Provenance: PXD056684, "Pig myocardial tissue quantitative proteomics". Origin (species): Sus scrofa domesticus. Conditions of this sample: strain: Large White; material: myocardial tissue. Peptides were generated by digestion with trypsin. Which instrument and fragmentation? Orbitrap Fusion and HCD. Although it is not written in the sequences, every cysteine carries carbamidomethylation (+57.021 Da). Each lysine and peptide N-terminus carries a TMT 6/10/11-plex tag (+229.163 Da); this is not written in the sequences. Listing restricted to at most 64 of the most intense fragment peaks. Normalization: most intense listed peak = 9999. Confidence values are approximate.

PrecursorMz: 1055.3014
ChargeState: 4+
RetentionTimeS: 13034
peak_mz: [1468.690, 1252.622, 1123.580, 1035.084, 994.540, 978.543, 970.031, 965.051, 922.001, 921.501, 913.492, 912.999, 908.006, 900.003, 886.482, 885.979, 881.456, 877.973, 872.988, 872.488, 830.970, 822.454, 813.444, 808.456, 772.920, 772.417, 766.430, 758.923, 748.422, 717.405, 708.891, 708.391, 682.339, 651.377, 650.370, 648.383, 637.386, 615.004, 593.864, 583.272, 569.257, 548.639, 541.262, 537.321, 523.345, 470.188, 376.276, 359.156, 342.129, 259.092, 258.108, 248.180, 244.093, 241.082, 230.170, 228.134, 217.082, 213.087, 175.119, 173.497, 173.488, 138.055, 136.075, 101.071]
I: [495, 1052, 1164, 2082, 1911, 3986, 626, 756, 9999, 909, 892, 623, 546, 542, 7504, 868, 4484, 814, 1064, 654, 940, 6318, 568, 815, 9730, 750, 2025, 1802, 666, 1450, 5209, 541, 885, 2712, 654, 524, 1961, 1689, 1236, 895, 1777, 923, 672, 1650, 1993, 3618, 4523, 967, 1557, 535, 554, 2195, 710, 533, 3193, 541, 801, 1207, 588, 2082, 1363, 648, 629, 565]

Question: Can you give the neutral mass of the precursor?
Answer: That works out to 4217.176 Da: (m/z − 1.00728) × 4.

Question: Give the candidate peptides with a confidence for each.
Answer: KAGTQELDDQVQAILPDEQVLSEEEIDENFK, 99%

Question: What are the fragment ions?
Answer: 922.00 -> b13²⁺, 772.92 -> b10²⁺, 886.48 -> b12²⁺, 822.45 -> b11²⁺, 708.89 -> b9²⁺, 376.28 -> y1, 881.46 -> y5, 978.54 -> b14²⁺, 470.19 -> PDEQ internal, 230.17 -> whole tag, 651.38 -> b8²⁺, 1035.08 -> b15²⁺, 766.43 -> y4, 523.35 -> y2, 637.39 -> y3, 994.54 -> y6, 569.26 -> PDEQV internal, 537.32 -> b6²⁺, 342.13 -> PDE internal, 593.86 -> b7²⁺, 213.09 -> PD internal, 1123.58 -> y7, 1252.62 -> y8, 359.16 -> TQE internal, 913.49 -> b13-NH3²⁺, 682.34 -> PDEQVL internal, 877.97 -> b12-NH3²⁺, 217.08 -> SE internal, 244.09 -> DQ internal, 748.42 -> y4-H2O, 970.03 -> b14-NH3²⁺, 913.00 -> b13-H2O²⁺, 813.44 -> b11-H2O²⁺, 101.07 -> immonium Q, 258.11 -> QE internal, 228.13 -> QV internal, 259.09 -> EE internal, 241.08 -> EE-H2O internal, 1468.69 -> y10

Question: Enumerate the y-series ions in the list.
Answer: y1, y2, y3, y4, y5, y6, y7, y8 and y10.

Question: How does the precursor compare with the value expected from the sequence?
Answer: Taking 1055.3032 as the calculated m/z, the error equals -1.7 ppm.

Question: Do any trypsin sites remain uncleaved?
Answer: Cleavage did not occur after K1; the total is 1.

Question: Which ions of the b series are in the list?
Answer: b6, b7, b8, b9, b10, b11, b12, b13, b14 and b15.